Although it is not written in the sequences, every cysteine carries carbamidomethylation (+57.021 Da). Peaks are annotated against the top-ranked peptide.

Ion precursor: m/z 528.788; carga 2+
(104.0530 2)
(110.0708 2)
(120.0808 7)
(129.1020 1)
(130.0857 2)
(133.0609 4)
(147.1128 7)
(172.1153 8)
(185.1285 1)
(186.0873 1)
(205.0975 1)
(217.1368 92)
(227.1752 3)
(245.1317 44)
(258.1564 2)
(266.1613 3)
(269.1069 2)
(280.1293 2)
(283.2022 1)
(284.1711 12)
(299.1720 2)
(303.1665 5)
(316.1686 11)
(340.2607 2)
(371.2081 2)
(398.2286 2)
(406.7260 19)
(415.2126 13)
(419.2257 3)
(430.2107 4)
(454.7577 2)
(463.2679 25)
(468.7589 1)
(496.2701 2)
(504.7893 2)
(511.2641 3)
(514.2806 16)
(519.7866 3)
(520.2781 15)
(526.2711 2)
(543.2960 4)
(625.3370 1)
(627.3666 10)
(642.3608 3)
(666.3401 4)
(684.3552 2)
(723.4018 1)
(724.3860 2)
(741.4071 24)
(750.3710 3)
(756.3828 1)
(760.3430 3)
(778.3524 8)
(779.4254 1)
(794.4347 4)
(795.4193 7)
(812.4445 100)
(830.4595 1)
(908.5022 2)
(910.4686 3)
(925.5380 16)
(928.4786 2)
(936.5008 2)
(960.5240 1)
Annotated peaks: 147.11 [y(1) +K], 284.17 [y(2) +H], 415.21 [y(3) +M], 514.28 [y(4) +V], 627.37 [y(5) +L], 741.41 [y(6) +N], 371.21 [y(6)^2], 812.44 [y(7) +A], 406.73 [y(7)^2], 463.27 [y(8)^2 +L], 245.13 [b(2) +ML], 316.17 [b(3) +A], 430.21 [b(4) +N], 543.30 [b(5) +L], 642.36 [b(6) +V], 910.47 [b(8) +MH], 129.10 [y(1)-18], 130.09 [y(1)-17], 266.16 [y(2)-18], 496.27 [y(4)-18], 724.39 [y(6)-17], 795.42 [y(7)-17], 908.50 [y(8)-17], 454.76 [y(8)-17^2], 526.27 [b(5)-17], 625.34 [b(6)-17], 756.38 [b(7)-17], 217.14 [a(2)], 519.79 [parent-18^2], 520.28 [parent-17^2], 185.13 [internal LA], 186.09 [internal AN], 269.11 [internal MH], 299.17 [internal LAN], 104.05 [Imm-M], 110.07 [Imm-H]
Best hit: MLANLVMHK - very high
Calculated mass: 1055.5620 Da | Matched intensity: 82% | Bonds covered: 8 of 8

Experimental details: Recorded for this sample: run type: standard. Fragment ions were generated by HCD. Source: synthetic peptides.